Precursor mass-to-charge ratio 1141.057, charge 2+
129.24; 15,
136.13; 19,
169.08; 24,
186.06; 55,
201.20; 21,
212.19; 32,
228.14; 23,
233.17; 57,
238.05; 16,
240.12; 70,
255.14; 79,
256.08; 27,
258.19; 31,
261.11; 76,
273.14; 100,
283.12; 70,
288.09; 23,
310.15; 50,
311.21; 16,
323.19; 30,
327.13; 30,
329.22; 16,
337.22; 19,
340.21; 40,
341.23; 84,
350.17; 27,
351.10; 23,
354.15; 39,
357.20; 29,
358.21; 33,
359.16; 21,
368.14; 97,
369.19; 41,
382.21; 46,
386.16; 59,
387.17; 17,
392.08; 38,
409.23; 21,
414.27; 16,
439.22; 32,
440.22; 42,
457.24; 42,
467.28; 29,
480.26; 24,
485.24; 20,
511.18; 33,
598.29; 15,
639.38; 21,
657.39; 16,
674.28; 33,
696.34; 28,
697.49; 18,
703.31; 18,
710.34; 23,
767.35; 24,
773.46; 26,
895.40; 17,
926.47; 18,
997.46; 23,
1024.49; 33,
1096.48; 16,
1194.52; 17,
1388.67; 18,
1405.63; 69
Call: QGSLVPYMPNAVEQASEAVYK (secure)
Matched intensity: 42%
Cleavages seen: 13 of 20
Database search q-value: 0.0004
Source protein: FAD synthase (FLAD1, Q8NFF5)
Protein positions: 348-368
Protein's organism: Homo sapiens
Observed mass: 2280.099 Da
Residues whose order the peaks leave open: Q1-G2, P6-M8, P9-N10, A11-V12, S16-E17, Y20-K21
Identified fragments: 136.13 Y immonium | 169.08 b2-NH3 | 186.06 b2 | 255.14 b3-H2O | 273.14 b3 | 310.15 y2 | 358.21 a4 | 368.14 b4-H2O | 386.16 b4 | 387.17 b4 iso1 | 409.23 y3 | 457.24 a5 | 467.28 b5-H2O | 480.26 y4 | 485.24 b5 | 598.29 y11++ | 696.34 y6 | 703.31 y13++ | 767.35 y7 | 895.40 y8 | 1024.49 y9 | 1194.52 y11 | 1388.67 y13-NH3 | 1405.63 y13

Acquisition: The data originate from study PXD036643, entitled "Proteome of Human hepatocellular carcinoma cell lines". The sample was prepared from Homo sapiens. Cleaved with trypsin. Peptides were fragmented with HCD and the spectra were recorded on Q Exactive HF. Fragments were measured at unit resolution, so match them within 0.5 m/z.